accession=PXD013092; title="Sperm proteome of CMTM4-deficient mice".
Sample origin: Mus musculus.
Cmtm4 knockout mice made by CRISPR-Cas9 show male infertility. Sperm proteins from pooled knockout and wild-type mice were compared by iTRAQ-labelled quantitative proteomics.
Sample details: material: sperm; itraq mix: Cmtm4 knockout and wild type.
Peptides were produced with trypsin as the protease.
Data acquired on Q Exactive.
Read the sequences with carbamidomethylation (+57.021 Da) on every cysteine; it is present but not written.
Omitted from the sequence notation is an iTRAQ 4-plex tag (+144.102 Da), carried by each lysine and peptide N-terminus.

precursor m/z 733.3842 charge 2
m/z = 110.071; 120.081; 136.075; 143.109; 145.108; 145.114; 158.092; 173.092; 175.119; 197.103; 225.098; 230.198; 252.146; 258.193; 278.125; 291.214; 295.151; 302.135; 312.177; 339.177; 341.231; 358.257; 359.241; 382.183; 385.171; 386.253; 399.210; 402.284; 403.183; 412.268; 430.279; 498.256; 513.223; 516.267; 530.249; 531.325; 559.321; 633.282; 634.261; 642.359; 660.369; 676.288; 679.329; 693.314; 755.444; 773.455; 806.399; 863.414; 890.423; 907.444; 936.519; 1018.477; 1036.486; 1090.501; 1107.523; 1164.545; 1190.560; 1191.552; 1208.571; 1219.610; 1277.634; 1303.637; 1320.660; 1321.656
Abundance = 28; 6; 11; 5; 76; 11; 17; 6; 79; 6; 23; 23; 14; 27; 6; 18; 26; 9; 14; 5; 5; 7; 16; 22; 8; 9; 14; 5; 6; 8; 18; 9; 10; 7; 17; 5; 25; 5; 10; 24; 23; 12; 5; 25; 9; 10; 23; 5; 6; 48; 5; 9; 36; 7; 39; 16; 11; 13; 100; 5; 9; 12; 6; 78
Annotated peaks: {"y1": 175.119, "y2": 312.177, "y3": 399.210, "y4": 530.249, "y5": 693.314, "y6": 806.399, "y7": 907.444, "y8": 1036.486, "y9": 1107.523, "y10": 1208.571, "b1": 258.193, "b2": 359.241, "b3": 430.279, "b4": 559.321, "b5": 660.369, "b6": 773.455, "b7": 936.519, "y1-NH3": 158.092, "y2-NH3": 295.151, "y3-NH3": 382.183, "y4-NH3": 513.223, "y5-NH3": 676.288, "y7-NH3": 890.423, "y8-H2O": 1018.477, "y9-NH3": 1090.501, "y10-H2O": 1190.560, "y10-NH3": 1191.552, "b2-H2O": 341.231, "b3-H2O": 412.268, "b5-H2O": 642.359, "b6-H2O": 755.444, "a1": 230.198, "a3": 402.284, "a4": 531.325, "TA internal": 173.092, "SH-CO internal": 197.103, "SH internal": 225.098, "TAE internal": 302.135, "TAET internal": 403.183, "imm. H": 110.071, "imm. Y": 136.075, "intact tag": 145.108}
Leading candidate: ITAETLYMSHR (almost certain)
Modified residues: only the fixed ones
Elemental formula: C61[13C]3H104N17[15N]O19S
Calculated monoisotopic mass: 1464.7517 Da
Error: +1.5 ppm
Bonds covered: 10 of 10
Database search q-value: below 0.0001
Source protein: Extended synaptotagmin-1 (Esyt1, Q3U7R1)
Residues: 105-115
Protein's organism: Mus musculus
Precursor neutral mass: 1464.754 Da
Order taken from the database: none